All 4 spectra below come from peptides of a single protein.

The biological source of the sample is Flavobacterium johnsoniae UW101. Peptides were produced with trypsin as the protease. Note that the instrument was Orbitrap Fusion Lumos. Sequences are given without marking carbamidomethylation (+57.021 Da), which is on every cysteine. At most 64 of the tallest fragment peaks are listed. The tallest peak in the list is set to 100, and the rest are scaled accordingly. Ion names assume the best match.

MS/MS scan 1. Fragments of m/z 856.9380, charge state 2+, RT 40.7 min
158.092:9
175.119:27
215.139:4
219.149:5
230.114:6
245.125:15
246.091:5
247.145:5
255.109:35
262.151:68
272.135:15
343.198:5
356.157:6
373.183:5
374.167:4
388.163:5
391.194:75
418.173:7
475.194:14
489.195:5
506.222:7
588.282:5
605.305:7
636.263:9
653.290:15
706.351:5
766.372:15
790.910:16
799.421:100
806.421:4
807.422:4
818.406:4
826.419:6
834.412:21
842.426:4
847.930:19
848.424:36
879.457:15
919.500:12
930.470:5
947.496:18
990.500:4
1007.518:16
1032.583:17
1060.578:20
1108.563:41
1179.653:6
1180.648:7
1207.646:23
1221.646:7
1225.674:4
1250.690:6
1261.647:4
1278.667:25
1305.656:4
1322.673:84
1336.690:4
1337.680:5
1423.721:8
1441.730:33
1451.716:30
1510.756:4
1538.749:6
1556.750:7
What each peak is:
175.119 y1
262.151 y2
391.194 y3
506.222 y4
653.290 y5
766.372 y6
879.457 y7
1007.518 y8
1108.563 y9
1221.646 y10
1278.667 y11
1441.730 y12
799.421 y13(2+)
272.135 b2
605.305 b5
706.351 b6
834.412 b7
947.496 b8
1060.578 b9
1207.646 b10
1322.673 b11
1451.716 b12
1538.749 b13
158.092 y1-NH3
245.125 y2-NH3
373.183 y3-H2O
374.167 y3-NH3
489.195 y4-NH3
636.263 y5-NH3
1261.647 y11-NH3
1423.721 y12-H2O
790.910 y13-NH3(2+)
255.109 b2-NH3
418.173 b3-NH3
475.194 b4-NH3
588.282 b5-NH3
930.470 b8-NH3
1305.656 b11-NH3
806.421 a7
919.500 a8
1032.583 a9
1179.653 a10
1510.756 a13
847.930 precursor-H2O(2+)
848.424 precursor-NH3(2+)
215.139 int. IT
230.114 int. TQ
343.198 int. ITQ
1180.648 a10 13C
Peptide call: DRYGITQLIFDESR, 99%

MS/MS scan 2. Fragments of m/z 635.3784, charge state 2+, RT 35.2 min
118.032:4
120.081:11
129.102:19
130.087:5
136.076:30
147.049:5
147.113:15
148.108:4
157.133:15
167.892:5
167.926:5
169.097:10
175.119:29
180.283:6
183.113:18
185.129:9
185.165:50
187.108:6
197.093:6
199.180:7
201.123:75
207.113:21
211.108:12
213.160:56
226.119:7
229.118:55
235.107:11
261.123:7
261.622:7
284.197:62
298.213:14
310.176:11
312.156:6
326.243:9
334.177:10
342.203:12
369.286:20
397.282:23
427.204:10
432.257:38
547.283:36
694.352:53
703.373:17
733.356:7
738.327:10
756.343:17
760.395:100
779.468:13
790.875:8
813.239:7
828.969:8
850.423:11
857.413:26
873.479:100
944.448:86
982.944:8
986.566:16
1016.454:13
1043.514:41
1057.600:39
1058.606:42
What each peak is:
175.119 y1
703.373 y6
760.395 y7
873.479 y8
986.566 y9
1057.600 y10
213.160 b2
284.197 b3
397.282 b4
185.165 a2
369.286 a4
298.213 int. AIL
1058.606 y10 13C
Peptide call: LVAILGGQETIR, 99%
Another precursor seems to contribute: EVVSYFDGSLR/2 at m/z 636.32, with b2 229.118, y4 432.257, y5 547.283, y6 694.352, y7 857.413, y8 944.448, y9 1043.514

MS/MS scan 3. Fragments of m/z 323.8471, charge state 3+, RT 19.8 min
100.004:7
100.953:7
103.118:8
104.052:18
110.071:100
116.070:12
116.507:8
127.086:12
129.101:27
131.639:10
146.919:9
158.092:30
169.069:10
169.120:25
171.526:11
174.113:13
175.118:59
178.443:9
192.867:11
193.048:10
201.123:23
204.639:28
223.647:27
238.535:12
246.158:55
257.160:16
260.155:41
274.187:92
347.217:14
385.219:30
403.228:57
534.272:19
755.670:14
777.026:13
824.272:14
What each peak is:
175.118 y1
274.187 y2
403.228 y3
534.272 y4
158.092 y1-NH3
257.160 y2-NH3
385.219 y3-H2O
347.217 b3-H2O
174.113 b3-H2O(2+)
104.052 imm M
110.071 imm H
Peptide call: HKVAMEVR, 98%

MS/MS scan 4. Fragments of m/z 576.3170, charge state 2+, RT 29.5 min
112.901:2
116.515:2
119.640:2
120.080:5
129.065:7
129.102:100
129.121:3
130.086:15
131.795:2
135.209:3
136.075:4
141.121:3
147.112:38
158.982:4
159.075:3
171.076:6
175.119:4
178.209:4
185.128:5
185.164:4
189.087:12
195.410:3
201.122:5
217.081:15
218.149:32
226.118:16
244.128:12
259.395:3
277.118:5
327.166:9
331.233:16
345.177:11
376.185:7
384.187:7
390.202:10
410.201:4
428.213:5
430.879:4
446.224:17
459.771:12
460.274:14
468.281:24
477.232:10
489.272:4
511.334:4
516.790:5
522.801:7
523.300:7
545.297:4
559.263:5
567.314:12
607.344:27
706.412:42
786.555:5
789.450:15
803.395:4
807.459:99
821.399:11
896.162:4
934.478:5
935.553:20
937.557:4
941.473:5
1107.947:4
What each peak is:
147.112 y1
218.149 y2
331.233 y3
460.274 y4
607.344 y5
706.412 y6
807.459 y7
935.553 y8
468.281 y8(2+)
217.081 b2
345.177 b3
446.224 b4
821.399 b7
934.478 b8
129.102 y1-H2O
130.086 y1-NH3
201.122 y2-NH3
789.450 y7-H2O
459.771 y8-NH3(2+)
516.790 y9-H2O(2+)
327.166 b3-H2O
428.213 b4-H2O
803.395 b7-H2O
189.087 a2
567.314 precursor-H2O(2+)
185.128 int. LA
244.128 int. DK
277.118 int. FE
376.185 int. VFE
390.202 int. FEL
477.232 int. TVFE
489.272 int. VFEL
120.080 imm F
Peptide call: TDKTVFELAK, 99%

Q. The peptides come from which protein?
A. Aspartate--tRNA ligase (aspS, A5FKJ2).

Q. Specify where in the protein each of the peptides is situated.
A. DRYGITQLIFDESR (41-54), TDKTVFELAK (55-64), HKVAMEVR (145-152), LVAILGGQETIR (535-546).

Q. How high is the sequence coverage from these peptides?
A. Together they cover 44 out of 583 residues (8%).